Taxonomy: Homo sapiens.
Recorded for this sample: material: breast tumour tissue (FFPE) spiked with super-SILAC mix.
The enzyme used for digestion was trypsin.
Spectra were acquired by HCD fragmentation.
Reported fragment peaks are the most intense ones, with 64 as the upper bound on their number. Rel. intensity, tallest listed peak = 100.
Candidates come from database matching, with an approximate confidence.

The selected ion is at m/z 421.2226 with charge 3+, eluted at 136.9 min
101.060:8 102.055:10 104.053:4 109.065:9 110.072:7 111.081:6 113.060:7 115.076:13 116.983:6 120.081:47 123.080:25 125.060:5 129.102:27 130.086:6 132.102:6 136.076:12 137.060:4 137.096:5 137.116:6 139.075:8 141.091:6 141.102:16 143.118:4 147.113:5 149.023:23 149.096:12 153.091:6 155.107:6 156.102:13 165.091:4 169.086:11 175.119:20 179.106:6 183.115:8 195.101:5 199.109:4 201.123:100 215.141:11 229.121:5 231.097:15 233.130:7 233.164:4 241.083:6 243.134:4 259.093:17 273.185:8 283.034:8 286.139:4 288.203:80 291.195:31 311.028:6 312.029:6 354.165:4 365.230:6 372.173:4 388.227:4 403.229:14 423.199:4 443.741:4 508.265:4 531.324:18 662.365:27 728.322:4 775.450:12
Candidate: DIEEIMKDIR
Match confidence: near certain, 99%
Mods: none | Chemical formula: C53H92N14O19S | Theoretical neutral mass: 1260.6384 Da | Precursor mass error: +6.0 ppm | Share of listed intensity explained: 39% | Organism: Homo sapiens | Residues the ladder does not order: D1-I2
What each peak is:
* 102.055 = imm. E
* 104.053 = imm. M
* 175.119 = y1
* 201.123 = a2
* 229.121 = b2
* 288.203 = y2
* 388.227 = y6(2+)
* 403.229 = y3
* 443.741 = y7-18(2+)
* 508.265 = y8-18(2+)
* 531.324 = y4
* 662.365 = y5
* 775.450 = y6